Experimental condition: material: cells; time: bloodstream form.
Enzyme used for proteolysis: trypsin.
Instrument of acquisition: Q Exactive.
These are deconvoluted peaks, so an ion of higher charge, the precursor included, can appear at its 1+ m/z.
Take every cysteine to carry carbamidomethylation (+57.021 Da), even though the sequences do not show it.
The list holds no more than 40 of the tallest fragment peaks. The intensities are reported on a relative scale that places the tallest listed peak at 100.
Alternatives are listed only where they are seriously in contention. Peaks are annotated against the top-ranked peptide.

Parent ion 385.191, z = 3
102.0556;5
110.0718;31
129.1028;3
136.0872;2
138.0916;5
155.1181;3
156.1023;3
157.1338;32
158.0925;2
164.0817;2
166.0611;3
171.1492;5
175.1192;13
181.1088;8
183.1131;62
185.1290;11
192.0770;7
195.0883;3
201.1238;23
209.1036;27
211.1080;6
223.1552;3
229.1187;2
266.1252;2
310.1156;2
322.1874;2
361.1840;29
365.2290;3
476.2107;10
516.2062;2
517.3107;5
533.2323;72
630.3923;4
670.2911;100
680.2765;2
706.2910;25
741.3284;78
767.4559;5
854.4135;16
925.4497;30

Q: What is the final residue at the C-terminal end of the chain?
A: The residue is arginine (R).

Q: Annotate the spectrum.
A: {"102.0556": "a1", "110.0718": "immonium H", "157.1338": "int. AI-28", "158.0925": "y1-17", "175.1192": "y1", "181.1088": "int. AH-28", "185.1290": "int. AI", "195.0883": "int. HG", "201.1238": "a2", "209.1036": "int. AH", "211.1080": "b2-18", "229.1187": "b2", "266.1252": "int. AHG", "310.1156": "int. HGN[Deamidated]", "322.1874": "int. IAH", "361.1840": "y3", "476.2107": "y4", "516.2062": "y5-17", "533.2323": "y5", "670.2911": "y6", "741.3284": "y7", "854.4135": "y8", "925.4497": "y9"}

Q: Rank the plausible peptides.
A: EVAIAHGN[Deamidated]GER
Probability: 0.99
Other possibilities: none

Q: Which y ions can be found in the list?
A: y1, y3, y4, y5, y6, y7, y8 and y9.